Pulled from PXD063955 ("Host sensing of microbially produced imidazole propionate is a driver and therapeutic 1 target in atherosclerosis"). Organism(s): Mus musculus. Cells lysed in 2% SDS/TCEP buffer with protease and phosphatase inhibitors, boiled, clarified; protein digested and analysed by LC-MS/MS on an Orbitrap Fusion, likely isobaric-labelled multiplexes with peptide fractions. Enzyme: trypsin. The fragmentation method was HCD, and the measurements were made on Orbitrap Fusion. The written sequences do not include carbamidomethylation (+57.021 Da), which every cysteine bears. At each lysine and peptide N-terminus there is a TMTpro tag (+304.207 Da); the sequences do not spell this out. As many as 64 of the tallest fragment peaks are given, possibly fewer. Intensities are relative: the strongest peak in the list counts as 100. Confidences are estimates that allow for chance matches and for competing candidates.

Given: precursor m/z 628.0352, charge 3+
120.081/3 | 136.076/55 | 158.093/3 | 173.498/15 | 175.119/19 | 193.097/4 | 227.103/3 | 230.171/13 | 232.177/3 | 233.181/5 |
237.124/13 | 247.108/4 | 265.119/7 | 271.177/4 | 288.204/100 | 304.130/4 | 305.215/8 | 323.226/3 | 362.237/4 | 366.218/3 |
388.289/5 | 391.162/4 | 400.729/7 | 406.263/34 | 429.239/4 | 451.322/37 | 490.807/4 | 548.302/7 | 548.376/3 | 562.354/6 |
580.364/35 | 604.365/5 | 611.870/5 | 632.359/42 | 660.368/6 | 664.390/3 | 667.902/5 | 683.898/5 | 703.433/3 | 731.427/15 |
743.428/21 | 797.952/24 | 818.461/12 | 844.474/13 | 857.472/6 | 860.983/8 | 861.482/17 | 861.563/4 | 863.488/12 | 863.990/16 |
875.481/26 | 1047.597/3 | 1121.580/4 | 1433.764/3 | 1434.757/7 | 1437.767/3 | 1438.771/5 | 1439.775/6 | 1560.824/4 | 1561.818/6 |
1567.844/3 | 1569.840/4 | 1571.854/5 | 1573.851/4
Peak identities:
175.12 → y1
288.20 → y2
660.37 → y6
667.90 → y9++
362.24 → b1
548.30 → b3
490.81 → b4++
611.87 → b6++
683.90 → b8++
797.95 → b10++
158.09 → y1-NH3
271.18 → y2-NH3
731.43 → b9-H2O++
305.22 → tag ion
Match: GADKIEGSIDIR (99%)
Mods: only the fixed ones
Elemental formula: C69[13C]14H142N18[15N]4O26
Precursor mass error: +1.1 ppm
Backbone bonds with an ion: 7 of 11
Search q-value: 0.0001
Species: Mus musculus
Measured neutral mass: 1881.084 Da
Residues the ladder does not order: A2-D3, I5-E6, G7-S8, I9-D10
Probable second peptide in the scan: TPEVSGYTYEK/3 at m/z 628.01, with y1 451.32, y2 580.36, b3 632.36, y3 743.43, b5 818.46, y4 844.47, b6 875.48